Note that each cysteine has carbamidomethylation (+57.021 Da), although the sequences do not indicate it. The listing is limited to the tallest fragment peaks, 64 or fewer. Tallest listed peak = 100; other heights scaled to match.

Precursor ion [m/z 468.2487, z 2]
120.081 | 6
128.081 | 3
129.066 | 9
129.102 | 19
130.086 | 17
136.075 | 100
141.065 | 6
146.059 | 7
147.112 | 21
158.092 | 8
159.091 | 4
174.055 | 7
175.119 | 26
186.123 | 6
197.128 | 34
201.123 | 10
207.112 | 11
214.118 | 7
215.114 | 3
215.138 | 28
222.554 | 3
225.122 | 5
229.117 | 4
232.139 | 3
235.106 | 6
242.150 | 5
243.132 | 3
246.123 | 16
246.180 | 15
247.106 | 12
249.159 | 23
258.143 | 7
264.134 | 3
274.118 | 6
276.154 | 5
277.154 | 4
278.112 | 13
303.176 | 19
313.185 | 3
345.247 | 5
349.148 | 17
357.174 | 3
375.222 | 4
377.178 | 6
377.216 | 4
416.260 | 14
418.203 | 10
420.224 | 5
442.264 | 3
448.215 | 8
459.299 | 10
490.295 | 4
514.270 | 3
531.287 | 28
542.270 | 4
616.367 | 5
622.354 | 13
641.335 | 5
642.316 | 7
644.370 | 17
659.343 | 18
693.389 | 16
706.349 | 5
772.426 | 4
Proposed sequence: YLQLDAGR (very strong)
PTMs: none
Monoisotopic mass: 934.4872 Da
Explained intensity: 38%
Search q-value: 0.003
Source protein: E3 ubiquitin-protein ligase RNF31 (Rnf31, Q924T7)
Residues: 47-54
Precursor neutral mass: 934.483 Da
Peak identities: 136.075 (Y immonium); 531.287 (y5); 175.119 (y1); 249.159 (a2); 303.176 (y3); 659.343 (y6); 418.203 (y4); 158.092 (y1-NH3); 642.316 (y6-NH3); 641.335 (y6-H2O); 277.154 (b2); 772.426 (y7); 377.216 (a3); 357.174 (int QLD); 215.114 (y2-NH3); 232.139 (y2)

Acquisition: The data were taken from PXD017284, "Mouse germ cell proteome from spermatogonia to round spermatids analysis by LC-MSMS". Sampled organism(s): Mus musculus. Recorded for this sample: material: male germ cells; fraction: fraction 2. Cleavage enzyme: trypsin. How were the spectra acquired? On Q Exactive HF, using HCD.